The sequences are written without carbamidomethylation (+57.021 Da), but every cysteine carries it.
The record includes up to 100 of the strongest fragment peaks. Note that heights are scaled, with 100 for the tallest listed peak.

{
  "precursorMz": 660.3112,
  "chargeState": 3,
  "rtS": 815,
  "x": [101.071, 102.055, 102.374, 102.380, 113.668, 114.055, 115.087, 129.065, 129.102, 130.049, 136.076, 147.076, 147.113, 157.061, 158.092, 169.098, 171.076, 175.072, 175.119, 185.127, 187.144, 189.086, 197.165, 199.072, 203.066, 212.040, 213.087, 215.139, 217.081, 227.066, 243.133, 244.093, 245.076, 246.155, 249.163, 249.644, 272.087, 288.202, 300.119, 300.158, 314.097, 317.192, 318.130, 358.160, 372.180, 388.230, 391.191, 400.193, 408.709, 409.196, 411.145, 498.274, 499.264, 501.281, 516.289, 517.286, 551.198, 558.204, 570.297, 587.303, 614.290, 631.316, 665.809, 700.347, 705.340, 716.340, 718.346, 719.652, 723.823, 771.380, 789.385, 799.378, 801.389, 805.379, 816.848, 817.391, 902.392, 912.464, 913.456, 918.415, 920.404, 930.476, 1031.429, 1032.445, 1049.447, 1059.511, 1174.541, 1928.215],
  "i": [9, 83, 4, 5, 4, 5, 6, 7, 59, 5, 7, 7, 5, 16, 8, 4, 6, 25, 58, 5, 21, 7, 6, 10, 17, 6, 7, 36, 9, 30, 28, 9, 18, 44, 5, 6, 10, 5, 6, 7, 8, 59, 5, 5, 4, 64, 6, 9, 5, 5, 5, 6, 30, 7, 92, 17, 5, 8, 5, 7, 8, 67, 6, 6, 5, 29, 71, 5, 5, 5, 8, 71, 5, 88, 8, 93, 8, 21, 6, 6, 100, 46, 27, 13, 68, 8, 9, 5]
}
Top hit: KIEESETIEDSSN(+0.98)QAAAR
Conf.: firm
Chemical formula: C79H131N23O36
Theoretical neutral mass: 1977.9127 Da
Precursor mass error: -0.5 ppm
Share of listed intensity explained: 82%
Bonds covered: 13 of 17
Protein's organism: Homo sapiens
Precursor neutral mass: 1977.912 Da
Order taken from the database: K1-S5
Fragment annotation:
- 920.404: y9
- 817.391: b7
- 516.289: y5
- 805.379: y8
- 102.055: immonium E
- 799.378: b7-H2O
- 718.346: y7
- 1049.447: y10
- 631.316: y6
- 388.230: y4
- 317.192: y3
- 175.119: y1
- 930.476: b8
- 246.155: y2
- 215.139: int. TI
- 227.066: int. ED-H2O
- 499.264: y5-NH3
- 716.340: b6
- 243.133: int. IE
- 1031.429: y10-H2O
- 175.072: int. SS
- 912.464: b8-H2O
- 187.144: int. TI-CO
- 245.076: int. ED
- 203.066: int. DS
- 157.061: int. SS-H2O
- 199.072: int. ES-H2O
- 101.071: immonium Q
- 400.193: b7-H2O²⁺
- 217.081: int. ES
- 1174.541: b10
- 244.093: int. N(+0.98)Q
- 1059.511: b9
- 902.392: y9-H2O
- 158.092: y1-NH3
- 614.290: y6-NH3
- 147.076: int. SS-CO
- 189.086: int. ES-CO
- 587.303: b5
- 300.119: int. SET-H2O
- 913.456: b8-NH3
- 665.809: b12-H2O²⁺
- 358.160: int. IED
- 318.130: int. SET
- 409.196: b7²⁺

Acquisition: Sampled organism(s): Homo sapiens. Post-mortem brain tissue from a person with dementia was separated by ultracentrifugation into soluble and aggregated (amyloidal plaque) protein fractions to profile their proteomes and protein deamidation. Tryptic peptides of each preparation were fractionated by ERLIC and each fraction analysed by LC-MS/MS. The sample: run type: fraction series; material: post-mortem brain tissue; clinical group: dementia; fraction: ERLIC fraction 15. Protein digestion was performed with trypsin. Fragmentation: HCD.